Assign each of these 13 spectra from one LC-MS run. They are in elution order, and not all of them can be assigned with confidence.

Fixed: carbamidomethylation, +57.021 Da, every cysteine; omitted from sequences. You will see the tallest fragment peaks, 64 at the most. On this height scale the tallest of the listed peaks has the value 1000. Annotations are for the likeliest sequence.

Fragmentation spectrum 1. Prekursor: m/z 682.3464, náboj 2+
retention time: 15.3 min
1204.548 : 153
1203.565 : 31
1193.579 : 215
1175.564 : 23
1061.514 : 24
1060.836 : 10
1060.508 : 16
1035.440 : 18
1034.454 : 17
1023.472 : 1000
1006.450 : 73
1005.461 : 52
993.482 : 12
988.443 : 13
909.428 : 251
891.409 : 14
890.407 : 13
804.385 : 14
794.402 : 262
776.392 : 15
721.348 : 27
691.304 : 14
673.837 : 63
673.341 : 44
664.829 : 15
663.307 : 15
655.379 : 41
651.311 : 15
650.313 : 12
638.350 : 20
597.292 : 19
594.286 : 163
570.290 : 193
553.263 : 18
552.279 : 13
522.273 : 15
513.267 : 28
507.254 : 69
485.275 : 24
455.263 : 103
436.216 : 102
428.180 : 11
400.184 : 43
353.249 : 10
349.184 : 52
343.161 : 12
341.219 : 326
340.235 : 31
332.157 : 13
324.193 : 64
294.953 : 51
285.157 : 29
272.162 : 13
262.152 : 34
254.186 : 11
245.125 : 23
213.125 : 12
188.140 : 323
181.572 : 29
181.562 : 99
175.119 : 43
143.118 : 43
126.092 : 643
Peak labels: 175.12 y1 +R | 262.15 y2 +S | 349.18 y3 +S | 436.22 y4 +S | 507.25 y5 +A | 594.29 y6 +S | 794.40 y8 +IS | 909.43 y9 +D | 1023.47 y10 +N | 1193.58 y11 +K[Acetyl] | 597.29 y11²⁺ | 341.22 b2 +K[Acetyl]K[Acetyl] | 455.26 b3 +N | 570.29 b4 +D | 245.13 y2-NH3 | 332.16 y3-NH3 | 663.31 y7-H2O | 776.39 y8-H2O | 1005.46 y10-H2O | 1006.45 y10-NH3 | 1175.56 y11-H2O | 324.19 b2-NH3 | 552.28 b4-H2O | 553.26 b4-NH3 | 143.12 a1 | 673.34 precursor-H2O²⁺ | 673.84 precursor-NH3²⁺ | 285.16 K[Acetyl]N internal | 343.16 NDI internal | 400.18 K[Acetyl]ND internal | 513.27 K[Acetyl]NDI internal | 126.09 immonium K(ac)-NH3
Interpretation: K[Acetyl]K[Acetyl]NDISSASSSR 90%
Elemental formula: C54H94N18O23
Observed mass: 1362.678 Da

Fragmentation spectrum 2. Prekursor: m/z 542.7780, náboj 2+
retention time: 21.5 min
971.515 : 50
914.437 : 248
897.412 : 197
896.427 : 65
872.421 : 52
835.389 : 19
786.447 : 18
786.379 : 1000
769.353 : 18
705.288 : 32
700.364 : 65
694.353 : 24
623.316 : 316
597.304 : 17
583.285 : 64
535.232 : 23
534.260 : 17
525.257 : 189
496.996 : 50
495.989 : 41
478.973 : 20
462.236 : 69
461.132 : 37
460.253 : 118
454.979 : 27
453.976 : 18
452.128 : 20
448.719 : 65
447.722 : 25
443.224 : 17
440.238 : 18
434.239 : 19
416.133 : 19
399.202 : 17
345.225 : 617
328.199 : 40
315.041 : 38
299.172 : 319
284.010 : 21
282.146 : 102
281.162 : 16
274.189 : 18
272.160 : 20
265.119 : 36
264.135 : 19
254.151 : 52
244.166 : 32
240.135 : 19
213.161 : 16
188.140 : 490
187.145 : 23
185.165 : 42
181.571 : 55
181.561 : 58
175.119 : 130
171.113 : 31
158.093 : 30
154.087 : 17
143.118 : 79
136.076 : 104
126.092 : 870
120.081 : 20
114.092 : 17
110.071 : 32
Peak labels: 175.12 y1 +R | 345.23 y2 +K[Acetyl] | 460.25 y3 +D | 623.32 y4 +Y | 786.38 y5 +Y | 914.44 y6 +Q | 299.17 b2 +K[Acetyl]Q | 462.24 b3 +Y | 158.09 y1-NH3 | 328.20 y2-NH3 | 443.22 y3-NH3 | 769.35 y5-NH3 | 896.43 y6-H2O | 897.41 y6-NH3 | 448.72 y6-H2O²⁺ | 281.16 b2-H2O | 282.15 b2-NH3 | 143.12 a1 | 434.24 a3 | 534.26 precursor-NH3²⁺ | 126.09 immonium K(ac)-NH3 | 136.08 immonium Y
Interpretation: K[Acetyl]QYYDK[Acetyl]R 90%
Elemental formula: C49H73N13O15
Observed mass: 1083.541 Da

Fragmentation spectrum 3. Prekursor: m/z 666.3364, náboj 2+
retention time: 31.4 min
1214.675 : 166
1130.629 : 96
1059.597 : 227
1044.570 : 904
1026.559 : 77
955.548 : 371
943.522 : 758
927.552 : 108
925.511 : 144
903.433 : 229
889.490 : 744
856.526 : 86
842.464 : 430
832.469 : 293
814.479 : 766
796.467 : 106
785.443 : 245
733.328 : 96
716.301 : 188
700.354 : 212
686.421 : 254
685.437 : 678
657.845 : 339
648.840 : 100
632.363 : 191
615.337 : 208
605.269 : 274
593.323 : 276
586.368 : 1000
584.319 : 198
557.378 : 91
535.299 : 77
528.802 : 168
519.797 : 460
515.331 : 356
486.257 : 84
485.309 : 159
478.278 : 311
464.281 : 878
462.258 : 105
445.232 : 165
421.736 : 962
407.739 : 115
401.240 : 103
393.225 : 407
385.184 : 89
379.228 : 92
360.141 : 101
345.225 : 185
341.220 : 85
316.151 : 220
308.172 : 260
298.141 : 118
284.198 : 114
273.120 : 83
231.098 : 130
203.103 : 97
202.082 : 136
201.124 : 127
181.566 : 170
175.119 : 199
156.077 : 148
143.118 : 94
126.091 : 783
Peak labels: 156.08 y1 +H | 385.18 y3 +TQ | 605.27 y5 +GY | 733.33 y6 +Q | 903.43 y7 +K[Acetyl] | 201.12 b2 +LS | 316.15 b3 +D | 716.30 y6-NH3 | 298.14 b3-H2O | 126.09 immonium K(ac)-NH3 | 143.12 immonium K(ac)
Interpretation: LSDIK[Acetyl]QGYTQH 90%
Elemental formula: C58H90N16O20
Observed mass: 1330.658 Da
Peptide ends: one end was not made by the enzyme

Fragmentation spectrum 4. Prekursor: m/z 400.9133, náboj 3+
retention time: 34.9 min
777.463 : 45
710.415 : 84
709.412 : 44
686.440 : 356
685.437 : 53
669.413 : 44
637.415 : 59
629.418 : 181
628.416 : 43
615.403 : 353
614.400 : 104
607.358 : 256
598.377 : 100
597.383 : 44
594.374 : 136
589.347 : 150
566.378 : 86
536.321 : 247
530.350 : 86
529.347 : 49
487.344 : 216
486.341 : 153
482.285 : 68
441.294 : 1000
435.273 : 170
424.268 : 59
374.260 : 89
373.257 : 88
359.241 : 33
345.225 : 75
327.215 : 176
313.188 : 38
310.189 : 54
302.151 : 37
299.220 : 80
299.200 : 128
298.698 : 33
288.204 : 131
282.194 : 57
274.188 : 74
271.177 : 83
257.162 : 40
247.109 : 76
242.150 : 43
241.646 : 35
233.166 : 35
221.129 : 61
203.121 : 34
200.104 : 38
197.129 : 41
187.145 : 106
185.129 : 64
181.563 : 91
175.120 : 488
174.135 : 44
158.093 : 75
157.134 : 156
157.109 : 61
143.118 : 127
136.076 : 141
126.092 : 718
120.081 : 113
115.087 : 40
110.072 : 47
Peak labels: 175.12 y1 +R | 288.20 y2 +L | 435.27 y3 +F | 536.32 y4 +T | 607.36 y5 +A | 777.46 y6 +K[Acetyl] | 327.22 b2 +RK[Acetyl] | 424.27 b3 +P | 594.37 b4 +K[Acetyl] | 157.11 y1-H2O | 158.09 y1-NH3 | 271.18 y2-NH3 | 589.35 y5-H2O | 310.19 b2-NH3 | 299.22 a2 | 566.38 a4 | 120.08 immonium F | 126.09 immonium K(ac)-NH3 | 143.12 immonium K(ac)
Interpretation: RK[Acetyl]PK[Acetyl]ATFLR 90%
Elemental formula: C55H93N17O13
Observed mass: 1199.718 Da

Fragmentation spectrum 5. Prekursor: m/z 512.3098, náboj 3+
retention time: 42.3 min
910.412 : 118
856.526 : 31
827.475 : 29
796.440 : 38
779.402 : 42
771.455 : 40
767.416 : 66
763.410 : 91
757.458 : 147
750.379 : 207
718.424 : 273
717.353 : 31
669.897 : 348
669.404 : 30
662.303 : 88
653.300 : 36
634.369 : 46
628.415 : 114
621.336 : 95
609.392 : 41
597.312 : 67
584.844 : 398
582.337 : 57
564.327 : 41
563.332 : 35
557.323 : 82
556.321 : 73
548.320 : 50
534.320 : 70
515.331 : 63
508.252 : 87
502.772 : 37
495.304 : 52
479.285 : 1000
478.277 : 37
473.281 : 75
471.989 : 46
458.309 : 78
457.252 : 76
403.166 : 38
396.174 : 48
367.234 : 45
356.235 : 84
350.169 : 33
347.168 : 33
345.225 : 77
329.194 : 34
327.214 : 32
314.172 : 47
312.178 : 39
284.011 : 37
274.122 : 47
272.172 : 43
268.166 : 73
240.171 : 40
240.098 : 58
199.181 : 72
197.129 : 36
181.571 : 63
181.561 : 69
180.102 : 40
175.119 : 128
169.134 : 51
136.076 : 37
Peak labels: 175.12 y1 +R | 272.17 y2 +P | 356.24 y5²⁺ +K[Acetyl]LR | 534.32 y8²⁺ +QLD | 584.84 y9²⁺ +T | 669.90 y10²⁺ +K[Acetyl] | 718.42 y11²⁺ +P | 479.29 y11³⁺ | 197.13 b2 +VP | 367.23 b3 +K[Acetyl] | 169.13 a2
Interpretation: VPK[Acetyl]TQLDK[Acetyl]LRPR 90%
Elemental formula: C68H119N21O19
Observed mass: 1533.908 Da

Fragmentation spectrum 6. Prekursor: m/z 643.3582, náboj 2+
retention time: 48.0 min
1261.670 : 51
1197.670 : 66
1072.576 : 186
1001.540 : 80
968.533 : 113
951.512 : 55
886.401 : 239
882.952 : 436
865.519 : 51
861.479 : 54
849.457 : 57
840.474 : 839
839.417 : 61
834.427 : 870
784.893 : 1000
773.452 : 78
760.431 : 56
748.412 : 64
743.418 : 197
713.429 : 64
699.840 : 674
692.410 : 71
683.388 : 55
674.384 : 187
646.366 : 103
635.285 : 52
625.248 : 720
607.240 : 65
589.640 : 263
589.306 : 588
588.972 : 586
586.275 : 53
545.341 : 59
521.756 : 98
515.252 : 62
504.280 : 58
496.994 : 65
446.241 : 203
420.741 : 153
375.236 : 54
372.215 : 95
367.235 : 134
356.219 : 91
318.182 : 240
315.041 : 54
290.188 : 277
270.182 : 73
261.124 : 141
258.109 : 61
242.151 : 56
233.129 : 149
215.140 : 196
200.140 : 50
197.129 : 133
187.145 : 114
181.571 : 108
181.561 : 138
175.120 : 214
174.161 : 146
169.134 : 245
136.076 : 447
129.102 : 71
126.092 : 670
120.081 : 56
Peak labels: 175.12 y1 +R | 646.37 y5 | 743.42 y6 +P | 372.22 y6²⁺ | 840.47 y7 +P | 420.74 y7²⁺ | 968.53 y8 +Q | 318.18 b2 +K[Acetyl]F | 446.24 b3 +Q | 951.51 y8-NH3 | 290.19 a2 | 120.08 immonium F | 126.09 immonium K(ac)-NH3
Interpretation: K[Acetyl]FQPPPGFK[Acetyl]R 90%
Elemental formula: C62H92N16O14
Observed mass: 1284.702 Da

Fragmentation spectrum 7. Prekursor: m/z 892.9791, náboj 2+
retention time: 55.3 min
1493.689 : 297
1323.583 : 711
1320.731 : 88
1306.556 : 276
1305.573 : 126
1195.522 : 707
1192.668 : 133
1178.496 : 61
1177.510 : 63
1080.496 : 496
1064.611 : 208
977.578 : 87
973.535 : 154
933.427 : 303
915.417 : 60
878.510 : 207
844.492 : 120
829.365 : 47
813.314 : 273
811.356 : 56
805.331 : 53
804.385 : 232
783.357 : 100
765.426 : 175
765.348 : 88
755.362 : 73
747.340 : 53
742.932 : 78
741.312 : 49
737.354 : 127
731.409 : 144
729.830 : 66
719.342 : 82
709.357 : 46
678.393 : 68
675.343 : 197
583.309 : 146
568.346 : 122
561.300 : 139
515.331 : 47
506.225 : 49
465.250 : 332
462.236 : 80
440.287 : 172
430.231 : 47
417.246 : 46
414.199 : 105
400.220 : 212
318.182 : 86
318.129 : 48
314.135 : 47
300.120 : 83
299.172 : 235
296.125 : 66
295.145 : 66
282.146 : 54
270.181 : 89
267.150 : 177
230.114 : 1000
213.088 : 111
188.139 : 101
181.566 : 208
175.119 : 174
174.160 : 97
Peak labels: 230.11 y2 +PN | 400.22 y3 +K[Acetyl] | 270.18 b2 +K[Acetyl]V | 440.29 b3 +K[Acetyl] | 568.35 b4 +Q | 731.41 b5 +Y | 844.49 b6 +I | 973.54 b7 +E | 213.09 y2-NH3 | 296.13 PES-H2O internal | 314.14 PES internal | 462.24 K[Acetyl]QY internal | 561.30 VK[Acetyl]QY internal | 583.31 PESVK[Acetyl] internal
Interpretation: K[Acetyl]VK[Acetyl]QYIEPESVK[Acetyl]PN 90%
Elemental formula: C81H129N19O26
Observed mass: 1783.944 Da

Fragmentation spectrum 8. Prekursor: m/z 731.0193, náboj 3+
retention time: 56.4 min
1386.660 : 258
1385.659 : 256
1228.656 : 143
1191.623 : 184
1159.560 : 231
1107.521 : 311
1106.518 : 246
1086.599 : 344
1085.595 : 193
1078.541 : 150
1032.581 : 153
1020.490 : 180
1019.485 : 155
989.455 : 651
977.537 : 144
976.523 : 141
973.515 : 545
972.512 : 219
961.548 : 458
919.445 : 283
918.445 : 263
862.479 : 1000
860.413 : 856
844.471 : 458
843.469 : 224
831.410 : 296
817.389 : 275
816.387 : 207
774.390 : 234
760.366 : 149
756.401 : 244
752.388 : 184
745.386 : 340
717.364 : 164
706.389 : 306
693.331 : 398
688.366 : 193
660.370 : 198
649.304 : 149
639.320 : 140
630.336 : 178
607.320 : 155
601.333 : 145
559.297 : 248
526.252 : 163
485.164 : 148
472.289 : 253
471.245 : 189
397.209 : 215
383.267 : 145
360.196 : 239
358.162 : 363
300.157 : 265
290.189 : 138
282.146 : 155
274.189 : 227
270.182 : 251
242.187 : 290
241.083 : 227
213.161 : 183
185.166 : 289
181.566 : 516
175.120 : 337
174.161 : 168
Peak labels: 175.12 y1 +R | 472.29 y4 +SPL | 601.33 y5 +E | 688.37 y6 +S | 745.39 y7 +G | 1385.66 y12 | 213.16 b2 +VL | 185.17 a2 | 1386.66 y12 iso1
Interpretation: VLSFACQPEK[Carbamyl]ENGSESPLR 35%
Observed mass: 2190.036 Da

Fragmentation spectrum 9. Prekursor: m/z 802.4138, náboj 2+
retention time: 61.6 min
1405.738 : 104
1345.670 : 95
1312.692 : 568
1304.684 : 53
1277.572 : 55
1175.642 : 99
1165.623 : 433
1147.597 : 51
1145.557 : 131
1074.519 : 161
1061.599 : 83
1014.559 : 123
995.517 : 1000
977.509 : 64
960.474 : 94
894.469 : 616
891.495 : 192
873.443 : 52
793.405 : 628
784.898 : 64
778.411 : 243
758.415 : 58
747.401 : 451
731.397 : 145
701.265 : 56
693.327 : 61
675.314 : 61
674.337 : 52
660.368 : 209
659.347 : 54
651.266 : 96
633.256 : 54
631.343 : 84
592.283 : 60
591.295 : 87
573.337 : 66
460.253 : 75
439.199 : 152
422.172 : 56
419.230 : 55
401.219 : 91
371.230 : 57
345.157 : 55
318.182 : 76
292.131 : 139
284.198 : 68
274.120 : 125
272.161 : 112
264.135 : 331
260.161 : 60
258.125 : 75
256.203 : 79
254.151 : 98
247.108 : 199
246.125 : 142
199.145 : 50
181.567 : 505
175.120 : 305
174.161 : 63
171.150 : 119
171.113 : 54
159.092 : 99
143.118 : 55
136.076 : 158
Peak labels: 175.12 y1 +R | 460.25 y3 +K[Acetyl]D | 573.34 y4 +L | 660.37 y5 +S | 747.40 y6 +S | 894.47 y7 +F | 995.52 y8 +T | 1165.62 y9 +K[Acetyl] | 1312.69 y10 +F | 292.13 b2 +QY | 439.20 b3 +F | 977.51 y8-H2O | 274.12 b2-H2O | 422.17 b3-NH3 | 591.30 b4-H2O | 592.28 b4-NH3 | 693.33 b5-NH3 | 264.14 a2 | 793.41 precursor-H2O²⁺ | 254.15 K[Acetyl]T-H2O internal | 256.20 LK[Acetyl]-CO internal | 272.16 K[Acetyl]T internal | 284.20 LK[Acetyl] internal | 318.18 FK[Acetyl] internal | 371.23 SLK[Acetyl] internal | 401.22 FK[Acetyl]T-H2O internal | 419.23 FK[Acetyl]T internal | 136.08 immonium Y | 143.12 immonium K(ac)
Interpretation: QYFK[Acetyl]TFSSLK[Acetyl]DR 90%
Elemental formula: C74H110N18O22
Observed mass: 1602.813 Da

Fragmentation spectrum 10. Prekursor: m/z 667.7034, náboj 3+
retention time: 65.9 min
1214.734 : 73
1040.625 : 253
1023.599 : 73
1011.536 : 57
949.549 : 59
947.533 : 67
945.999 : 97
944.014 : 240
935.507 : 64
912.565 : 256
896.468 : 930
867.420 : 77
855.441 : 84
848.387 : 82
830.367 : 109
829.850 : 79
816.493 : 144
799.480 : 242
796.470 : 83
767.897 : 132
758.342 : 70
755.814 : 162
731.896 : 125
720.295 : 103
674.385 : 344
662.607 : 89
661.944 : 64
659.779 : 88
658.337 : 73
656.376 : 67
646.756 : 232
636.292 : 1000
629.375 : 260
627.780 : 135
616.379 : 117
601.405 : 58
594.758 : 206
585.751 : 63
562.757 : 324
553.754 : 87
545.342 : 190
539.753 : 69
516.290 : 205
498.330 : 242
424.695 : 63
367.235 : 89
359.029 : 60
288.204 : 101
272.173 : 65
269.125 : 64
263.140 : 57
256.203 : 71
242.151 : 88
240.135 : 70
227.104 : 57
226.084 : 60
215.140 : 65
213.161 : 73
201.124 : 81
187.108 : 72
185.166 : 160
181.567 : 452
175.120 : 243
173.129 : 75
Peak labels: 175.12 y1 +R | 288.20 y2 +L | 516.29 y4 +NN | 629.38 y5 +L | 799.48 y6 +K[Acetyl] | 912.57 y7 +I | 1040.63 y8 +Q | 201.12 b2 +VT | 848.39 b7 | 424.70 b7²⁺ | 1023.60 y8-NH3 | 830.37 b7-H2O | 173.13 a2
Interpretation: VTEM[Oxidation]K[Acetyl]NSIQIK[Acetyl]LNNLR 85%
Elemental formula: C85H149N25O28S
Observed mass: 2000.088 Da

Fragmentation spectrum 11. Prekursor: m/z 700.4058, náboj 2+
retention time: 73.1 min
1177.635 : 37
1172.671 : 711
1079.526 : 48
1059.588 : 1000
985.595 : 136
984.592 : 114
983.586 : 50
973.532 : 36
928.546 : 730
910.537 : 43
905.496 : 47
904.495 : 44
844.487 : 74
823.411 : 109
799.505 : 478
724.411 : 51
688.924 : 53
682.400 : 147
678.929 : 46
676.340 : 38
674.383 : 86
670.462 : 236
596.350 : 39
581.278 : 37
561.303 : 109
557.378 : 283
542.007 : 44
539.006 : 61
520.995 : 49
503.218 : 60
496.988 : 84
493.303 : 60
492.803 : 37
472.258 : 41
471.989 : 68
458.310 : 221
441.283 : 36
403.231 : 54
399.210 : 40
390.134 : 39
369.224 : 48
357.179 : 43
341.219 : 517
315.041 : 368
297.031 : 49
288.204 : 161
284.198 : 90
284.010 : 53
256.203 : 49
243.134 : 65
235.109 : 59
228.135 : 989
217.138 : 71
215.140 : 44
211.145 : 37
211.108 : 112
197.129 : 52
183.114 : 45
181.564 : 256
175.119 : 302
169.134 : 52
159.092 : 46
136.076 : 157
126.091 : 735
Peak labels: 175.12 y1 +R | 288.20 y2 +L | 458.31 y3 +K[Acetyl] | 557.38 y4 +V | 670.46 y5 +I | 799.51 y6 +E | 928.55 y7 +E | 1059.59 y8 +M | 1172.67 y9 +L | 228.14 b2 +GK[Acetyl] | 341.22 b3 +L | 472.26 b4 +M | 441.28 y3-NH3 | 910.54 y7-H2O | 211.11 b2-NH3 | 215.14 EI-CO internal | 243.13 EI internal | 256.20 K[Acetyl]L-CO internal | 284.20 K[Acetyl]L internal | 390.13 MEE internal | 503.22 LMEE internal | 126.09 immonium K(ac)-NH3
Interpretation: GK[Acetyl]LMEEIVK[Acetyl]LR 90%
Elemental formula: C62H110N16O18S
Observed mass: 1398.797 Da

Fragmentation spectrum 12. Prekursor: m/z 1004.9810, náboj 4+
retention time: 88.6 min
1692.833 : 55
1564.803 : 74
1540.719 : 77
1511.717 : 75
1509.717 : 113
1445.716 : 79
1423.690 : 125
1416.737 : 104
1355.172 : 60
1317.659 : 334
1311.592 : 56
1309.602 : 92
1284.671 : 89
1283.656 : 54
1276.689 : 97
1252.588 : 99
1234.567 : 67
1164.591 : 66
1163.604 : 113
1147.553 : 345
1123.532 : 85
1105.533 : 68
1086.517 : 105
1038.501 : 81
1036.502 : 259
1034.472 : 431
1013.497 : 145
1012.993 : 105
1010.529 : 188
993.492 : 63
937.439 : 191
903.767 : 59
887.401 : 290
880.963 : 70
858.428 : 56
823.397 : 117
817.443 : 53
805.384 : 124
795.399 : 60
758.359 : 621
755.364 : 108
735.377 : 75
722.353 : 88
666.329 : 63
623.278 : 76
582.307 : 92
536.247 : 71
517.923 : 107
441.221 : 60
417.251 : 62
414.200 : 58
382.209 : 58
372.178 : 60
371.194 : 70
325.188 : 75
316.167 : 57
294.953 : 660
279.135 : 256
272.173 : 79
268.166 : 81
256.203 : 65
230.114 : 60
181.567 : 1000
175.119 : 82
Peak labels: 175.12 y1 +R | 441.22 y3 +HE | 758.36 y6 +PGY | 887.40 y7 +E | 1034.47 y8 +F | 1147.55 y9 +L | 1317.66 y10 +K[Acetyl] | 1416.74 y11 +V | 1692.83 y13 +EF | 536.25 b5 | 623.28 b6 +S | 823.40 b8 +TV | 937.44 b9 +N | 1036.50 b10 +V | 1123.53 b11 +S | 1252.59 b12 +E | 1309.60 b13 +G | 1105.53 b21²⁺ | 805.38 b8-H2O | 1234.57 b12-H2O | 795.40 a8 | 268.17 PK[Acetyl] internal | 325.19 GPK[Acetyl] internal | 382.21 PK[Acetyl]N internal | 417.25 FVK[Acetyl] internal
Interpretation: DSPVHSTVNVSEGPK[Acetyl]NGVFDTDEFVK[Acetyl]LFEPGYHER 80%
Observed mass: 4015.895 Da

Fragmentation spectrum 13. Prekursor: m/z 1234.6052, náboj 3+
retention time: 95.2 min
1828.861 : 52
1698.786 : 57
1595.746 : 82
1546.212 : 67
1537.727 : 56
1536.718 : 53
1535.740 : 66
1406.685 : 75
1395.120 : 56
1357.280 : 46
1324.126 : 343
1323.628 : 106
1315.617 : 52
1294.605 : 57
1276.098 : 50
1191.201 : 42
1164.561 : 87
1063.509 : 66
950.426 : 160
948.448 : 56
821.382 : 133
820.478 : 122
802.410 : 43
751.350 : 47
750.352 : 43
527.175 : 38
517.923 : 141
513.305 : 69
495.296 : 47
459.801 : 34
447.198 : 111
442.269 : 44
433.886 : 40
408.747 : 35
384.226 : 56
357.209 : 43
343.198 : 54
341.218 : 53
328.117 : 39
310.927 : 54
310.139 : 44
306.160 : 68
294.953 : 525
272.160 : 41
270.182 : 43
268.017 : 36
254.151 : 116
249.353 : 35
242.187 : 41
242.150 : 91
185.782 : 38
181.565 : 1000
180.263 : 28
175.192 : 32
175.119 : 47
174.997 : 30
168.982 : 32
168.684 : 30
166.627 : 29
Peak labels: 175.12 y1 +R | 306.16 y2 +M | 750.35 y6 | 821.38 y7 +A | 950.43 y8 +E | 1063.51 y9 +I | 1164.56 y10 +T | 1406.69 y12 +LE | 1535.74 y13 +E | 1698.79 y14 +Y | 1323.63 y22²⁺ | 272.16 b3 +ASL | 343.20 b4 +A | 513.31 b5 +K[Acetyl] | 1395.12 y23-NH3²⁺ | 1536.72 y25-H2O²⁺ | 254.15 b3-H2O | 495.30 b5-H2O | 310.14 PPD internal | 341.22 AK[Acetyl]V internal | 384.23 K[Acetyl]VN internal | 442.27 SLAK[Acetyl] internal | 447.20 PPDH internal
Interpretation: ASLAK[Acetyl]VNK[Acetyl]CPPDHPYIQYELETIEASVEEMR 40%
Observed mass: 3700.794 Da

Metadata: Source organism: Saccharomyces cerevisiae. The peptides result from digestion with trypsin. Instrument and fragmentation method: Orbitrap Eclipse, HCD.